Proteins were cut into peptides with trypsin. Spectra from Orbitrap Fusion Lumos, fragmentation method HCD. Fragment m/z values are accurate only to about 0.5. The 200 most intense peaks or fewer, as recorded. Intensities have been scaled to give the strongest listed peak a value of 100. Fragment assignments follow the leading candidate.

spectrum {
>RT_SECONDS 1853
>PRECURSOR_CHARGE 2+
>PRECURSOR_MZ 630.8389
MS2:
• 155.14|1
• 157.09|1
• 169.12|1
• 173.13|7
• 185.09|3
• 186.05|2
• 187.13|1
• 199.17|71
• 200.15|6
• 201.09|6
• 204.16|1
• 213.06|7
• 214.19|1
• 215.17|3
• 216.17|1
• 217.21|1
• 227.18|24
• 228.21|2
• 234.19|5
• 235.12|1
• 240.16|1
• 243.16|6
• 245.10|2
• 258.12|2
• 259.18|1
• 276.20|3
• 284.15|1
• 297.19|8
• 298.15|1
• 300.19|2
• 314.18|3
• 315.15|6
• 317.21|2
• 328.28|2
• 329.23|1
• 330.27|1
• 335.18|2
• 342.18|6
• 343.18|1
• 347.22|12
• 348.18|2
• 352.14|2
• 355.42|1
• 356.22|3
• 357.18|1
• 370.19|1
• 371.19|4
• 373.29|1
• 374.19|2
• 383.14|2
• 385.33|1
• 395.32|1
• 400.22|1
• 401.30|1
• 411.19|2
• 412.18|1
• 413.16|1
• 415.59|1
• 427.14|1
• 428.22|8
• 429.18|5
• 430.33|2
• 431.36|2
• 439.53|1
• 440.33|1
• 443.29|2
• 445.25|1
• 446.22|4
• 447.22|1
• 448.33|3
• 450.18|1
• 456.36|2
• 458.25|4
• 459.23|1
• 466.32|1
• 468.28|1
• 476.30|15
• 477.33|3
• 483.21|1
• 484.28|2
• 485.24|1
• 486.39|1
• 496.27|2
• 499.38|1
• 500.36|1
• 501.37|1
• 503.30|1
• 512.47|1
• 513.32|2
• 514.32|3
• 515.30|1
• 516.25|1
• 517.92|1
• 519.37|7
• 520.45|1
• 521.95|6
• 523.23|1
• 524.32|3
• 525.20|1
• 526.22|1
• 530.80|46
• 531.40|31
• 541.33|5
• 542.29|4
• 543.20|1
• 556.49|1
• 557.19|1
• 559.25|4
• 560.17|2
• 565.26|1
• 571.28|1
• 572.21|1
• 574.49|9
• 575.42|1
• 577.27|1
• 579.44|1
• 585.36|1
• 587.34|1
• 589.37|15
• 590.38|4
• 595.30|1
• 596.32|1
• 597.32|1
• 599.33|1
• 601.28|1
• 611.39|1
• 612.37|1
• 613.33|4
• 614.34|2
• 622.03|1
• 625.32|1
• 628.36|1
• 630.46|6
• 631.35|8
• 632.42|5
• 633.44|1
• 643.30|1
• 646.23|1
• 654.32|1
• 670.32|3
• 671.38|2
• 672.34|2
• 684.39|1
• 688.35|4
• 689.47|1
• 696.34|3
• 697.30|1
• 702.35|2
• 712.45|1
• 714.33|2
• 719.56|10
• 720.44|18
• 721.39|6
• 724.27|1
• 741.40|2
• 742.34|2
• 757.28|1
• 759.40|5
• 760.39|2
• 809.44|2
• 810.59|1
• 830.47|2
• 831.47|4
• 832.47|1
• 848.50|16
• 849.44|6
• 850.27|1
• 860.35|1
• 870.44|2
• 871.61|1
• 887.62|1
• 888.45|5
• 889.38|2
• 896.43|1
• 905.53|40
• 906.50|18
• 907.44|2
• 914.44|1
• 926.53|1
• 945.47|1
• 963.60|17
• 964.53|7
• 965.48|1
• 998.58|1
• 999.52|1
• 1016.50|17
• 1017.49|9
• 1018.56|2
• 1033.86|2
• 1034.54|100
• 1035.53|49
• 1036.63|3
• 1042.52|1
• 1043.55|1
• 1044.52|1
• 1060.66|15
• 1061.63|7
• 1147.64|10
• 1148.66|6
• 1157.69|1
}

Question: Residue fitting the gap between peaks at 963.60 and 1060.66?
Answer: The distance between the peaks is 97.06, which fits the residue mass of proline (P), 97.05.

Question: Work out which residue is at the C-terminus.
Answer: The residue is lysine (K).

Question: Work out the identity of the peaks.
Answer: 173.13 [a_2]; 234.19 [y_2]; 347.22 [y_3]; 448.33 [y_4]; 514.32 [a_5]; 519.37 [y_5]; 520.45 [y_5+i]; 524.32 [b_5-18]; 525.20 [b_5-18+i]; 530.80 [y_10^2]; 574.49 [y_11^2]; 719.56 [y_7]; 830.47 [y_8-18]; 831.47 [y_8-17]; 832.47 [y_8-17+i]; 848.50 [y_8]; 849.44 [y_8+i]; 963.60 [y_9]; 964.53 [y_9+i]; 1060.66 [y_10]; 1061.63 [y_10+i]; 1147.64 [y_11]; 1148.66 [y_11+i]

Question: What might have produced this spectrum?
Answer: LSPDESIATISK
ID confidence: secure
Next best: -

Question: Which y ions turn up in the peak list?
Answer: y2, y3, y4, y5, y7, y8, y9, y10 and y11.

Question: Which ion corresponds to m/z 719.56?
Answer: For m/z 719.56, the assignment is y_7: the last 7 residues (SIATISK), charge 1+.

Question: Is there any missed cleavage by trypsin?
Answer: Count: 0.